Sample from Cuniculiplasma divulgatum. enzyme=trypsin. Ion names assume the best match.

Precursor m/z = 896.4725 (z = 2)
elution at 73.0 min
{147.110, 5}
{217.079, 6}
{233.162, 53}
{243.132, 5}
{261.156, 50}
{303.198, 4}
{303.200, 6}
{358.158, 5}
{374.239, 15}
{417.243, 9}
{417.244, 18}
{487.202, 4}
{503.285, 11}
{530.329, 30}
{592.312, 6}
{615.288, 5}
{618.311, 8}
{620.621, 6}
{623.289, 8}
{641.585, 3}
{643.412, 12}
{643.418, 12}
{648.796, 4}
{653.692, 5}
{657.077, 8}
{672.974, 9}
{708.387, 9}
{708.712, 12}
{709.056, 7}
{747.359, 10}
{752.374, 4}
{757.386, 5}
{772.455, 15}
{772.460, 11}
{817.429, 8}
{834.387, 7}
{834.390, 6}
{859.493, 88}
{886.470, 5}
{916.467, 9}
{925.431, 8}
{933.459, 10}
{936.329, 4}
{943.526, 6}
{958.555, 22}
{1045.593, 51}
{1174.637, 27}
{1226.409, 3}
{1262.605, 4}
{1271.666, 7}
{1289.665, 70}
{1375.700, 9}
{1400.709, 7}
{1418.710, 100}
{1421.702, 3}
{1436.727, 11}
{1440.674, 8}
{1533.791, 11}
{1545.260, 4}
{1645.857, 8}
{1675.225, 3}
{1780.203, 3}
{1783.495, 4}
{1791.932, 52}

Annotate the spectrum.
1418.710 -> y13 | 859.493 -> y8 | 1289.665 -> y12 | 233.162 -> a2 | 1791.932 -> precursor | 1045.593 -> y10 | 261.156 -> b2 | 530.329 -> y5 | 1174.637 -> y11 | 958.555 -> y9 | 417.244 -> y4 | 772.455 -> y7 | 374.239 -> b3 | 643.412 -> y6 | 503.285 -> b4 | 747.359 -> b6 | 933.459 -> b8 | 1375.700 -> b12 | 618.311 -> b5 | 1645.857 -> b15 | 834.387 -> b7 | 1400.709 -> y13-H2O | 1271.666 -> y12-H2O | 303.200 -> y3 | 243.132 -> internal-IE | 757.386 -> y14-H2O 2+ | 358.158 -> internal-IED | 1262.605 -> b11 | 487.202 -> internal-IEDE

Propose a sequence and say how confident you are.
FIIEDESVSEILNGVK (0.99)

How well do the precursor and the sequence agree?
The error is +0.1 ppm, given a calculated m/z of 896.4724.

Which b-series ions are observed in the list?
b2, b3, b4, b5, b6, b7, b8, b11, b12 and b15.